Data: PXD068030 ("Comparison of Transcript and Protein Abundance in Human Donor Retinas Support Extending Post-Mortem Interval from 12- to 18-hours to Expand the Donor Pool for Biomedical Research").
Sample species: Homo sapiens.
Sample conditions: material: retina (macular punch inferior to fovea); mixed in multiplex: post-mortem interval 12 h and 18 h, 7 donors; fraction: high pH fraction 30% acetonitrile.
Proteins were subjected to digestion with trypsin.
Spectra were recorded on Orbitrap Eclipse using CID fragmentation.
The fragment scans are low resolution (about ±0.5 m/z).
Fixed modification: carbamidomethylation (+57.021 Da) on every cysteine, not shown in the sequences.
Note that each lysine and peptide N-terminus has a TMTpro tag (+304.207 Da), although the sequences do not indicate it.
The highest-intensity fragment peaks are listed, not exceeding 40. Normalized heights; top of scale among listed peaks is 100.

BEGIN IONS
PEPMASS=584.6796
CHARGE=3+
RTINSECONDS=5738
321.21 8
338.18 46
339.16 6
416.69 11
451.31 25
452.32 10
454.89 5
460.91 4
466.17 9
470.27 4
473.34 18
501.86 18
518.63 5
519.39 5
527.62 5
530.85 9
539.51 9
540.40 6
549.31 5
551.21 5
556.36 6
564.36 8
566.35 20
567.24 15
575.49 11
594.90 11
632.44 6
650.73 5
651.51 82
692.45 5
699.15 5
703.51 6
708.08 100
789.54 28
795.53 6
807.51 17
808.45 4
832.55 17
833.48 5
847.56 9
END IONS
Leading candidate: LTLAELN(deam)QILYR
Chance of being right: 0.98
Elemental formula: C74[13C]7H135N17[15N]2O23
Precursor mass error: +0.9 ppm
Neutral mass: 1751.017 Da
Explained peaks:
- 321.21: y2-NH3
- 338.18: y2
- 451.31: y3
- 452.32: y3 13C
- 460.91: y7²⁺
- 473.34: b6²⁺
- 530.85: b7²⁺
- 564.36: y4
- 594.90: b8²⁺
- 632.44: b3
- 651.51: b9²⁺
- 692.45: y5
- 703.51: b4
- 708.08: b10²⁺
- 789.54: b11²⁺
- 807.51: y6
- 808.45: y6 13C
- 832.55: b5
- 833.48: b5 13C